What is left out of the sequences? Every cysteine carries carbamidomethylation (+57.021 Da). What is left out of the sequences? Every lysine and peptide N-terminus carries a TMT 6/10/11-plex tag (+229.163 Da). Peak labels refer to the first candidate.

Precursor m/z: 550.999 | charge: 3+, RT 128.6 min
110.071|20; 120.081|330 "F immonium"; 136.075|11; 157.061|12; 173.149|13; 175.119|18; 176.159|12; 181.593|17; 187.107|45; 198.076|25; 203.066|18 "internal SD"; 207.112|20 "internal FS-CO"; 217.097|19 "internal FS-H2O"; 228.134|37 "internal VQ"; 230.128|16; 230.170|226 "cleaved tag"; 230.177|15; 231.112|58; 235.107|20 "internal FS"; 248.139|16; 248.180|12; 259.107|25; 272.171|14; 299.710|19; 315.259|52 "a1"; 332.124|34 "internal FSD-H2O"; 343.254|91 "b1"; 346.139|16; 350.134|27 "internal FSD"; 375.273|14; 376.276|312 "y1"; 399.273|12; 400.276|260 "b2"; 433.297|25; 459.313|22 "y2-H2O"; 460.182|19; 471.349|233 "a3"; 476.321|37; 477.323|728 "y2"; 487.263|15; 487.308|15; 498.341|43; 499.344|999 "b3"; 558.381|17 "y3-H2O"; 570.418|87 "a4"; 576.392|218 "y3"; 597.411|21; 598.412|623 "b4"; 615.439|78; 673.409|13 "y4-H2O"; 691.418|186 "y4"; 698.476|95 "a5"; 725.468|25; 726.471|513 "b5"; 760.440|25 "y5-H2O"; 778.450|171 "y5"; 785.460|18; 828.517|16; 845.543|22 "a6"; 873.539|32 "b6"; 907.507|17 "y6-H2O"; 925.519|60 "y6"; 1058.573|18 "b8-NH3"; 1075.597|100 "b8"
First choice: IGVVQFSDVTK
Confidence: secure, 99%
Alternatives: none in contention
Elemental formula: C70[13C]8H129N15[15N]2O21
Calculated mass: 1649.9758 Da
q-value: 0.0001

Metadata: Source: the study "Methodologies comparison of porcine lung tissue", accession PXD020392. Source species: Sus scrofa domesticus. Sample details: material: lung tissue; tmt mix: control and hydrogen sulfide inhalation lung samples; fraction: fraction 4. Digestion: trypsin. These are HCD spectra acquired on Orbitrap Fusion Lumos.